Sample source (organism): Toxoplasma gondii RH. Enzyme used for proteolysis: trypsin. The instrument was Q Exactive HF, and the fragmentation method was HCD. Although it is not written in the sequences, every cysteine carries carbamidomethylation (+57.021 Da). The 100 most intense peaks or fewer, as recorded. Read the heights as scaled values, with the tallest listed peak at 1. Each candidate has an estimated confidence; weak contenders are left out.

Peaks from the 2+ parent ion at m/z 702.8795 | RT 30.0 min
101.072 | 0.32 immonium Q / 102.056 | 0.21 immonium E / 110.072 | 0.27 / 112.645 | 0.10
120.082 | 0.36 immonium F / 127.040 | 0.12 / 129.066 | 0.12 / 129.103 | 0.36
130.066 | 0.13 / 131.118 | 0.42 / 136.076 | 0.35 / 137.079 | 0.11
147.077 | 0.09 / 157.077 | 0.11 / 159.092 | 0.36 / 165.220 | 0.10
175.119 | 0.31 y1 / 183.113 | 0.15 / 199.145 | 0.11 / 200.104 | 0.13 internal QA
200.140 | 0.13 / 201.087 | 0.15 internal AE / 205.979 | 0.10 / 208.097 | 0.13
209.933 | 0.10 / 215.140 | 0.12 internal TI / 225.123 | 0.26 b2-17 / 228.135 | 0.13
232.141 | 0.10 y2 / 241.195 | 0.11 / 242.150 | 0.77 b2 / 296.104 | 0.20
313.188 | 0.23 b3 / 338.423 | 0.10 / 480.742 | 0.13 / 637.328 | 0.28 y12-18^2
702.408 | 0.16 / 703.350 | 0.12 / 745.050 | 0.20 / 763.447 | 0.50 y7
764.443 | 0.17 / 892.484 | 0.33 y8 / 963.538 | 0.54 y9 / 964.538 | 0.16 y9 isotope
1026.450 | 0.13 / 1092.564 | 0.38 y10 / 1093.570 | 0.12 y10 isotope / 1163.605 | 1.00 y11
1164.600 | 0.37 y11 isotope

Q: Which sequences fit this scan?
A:
* LQAEAEGTIFLGR | almost certain, 99%